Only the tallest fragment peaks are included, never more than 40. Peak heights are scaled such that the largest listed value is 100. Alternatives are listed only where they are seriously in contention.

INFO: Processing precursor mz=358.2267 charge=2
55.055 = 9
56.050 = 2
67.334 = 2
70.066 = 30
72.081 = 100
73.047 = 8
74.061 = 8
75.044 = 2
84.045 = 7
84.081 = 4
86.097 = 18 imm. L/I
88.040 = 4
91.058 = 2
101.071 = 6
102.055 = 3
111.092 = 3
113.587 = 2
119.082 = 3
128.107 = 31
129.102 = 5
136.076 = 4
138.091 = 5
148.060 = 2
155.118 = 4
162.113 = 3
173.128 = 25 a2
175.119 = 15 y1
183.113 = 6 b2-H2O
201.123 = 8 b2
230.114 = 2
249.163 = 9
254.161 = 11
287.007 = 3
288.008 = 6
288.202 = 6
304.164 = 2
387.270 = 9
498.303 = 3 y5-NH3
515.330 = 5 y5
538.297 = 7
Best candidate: SIIIGGR (65%)
Neutral mass: 714.439 Da

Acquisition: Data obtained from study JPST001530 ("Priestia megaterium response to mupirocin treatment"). The sample was taken from Priestia megaterium NBRC 15308 = ATCC 14581. Recorded for this sample: strain: NBRC 15308 (ATCC 14581). enzyme=trypsin. Instrument used: Q Exactive.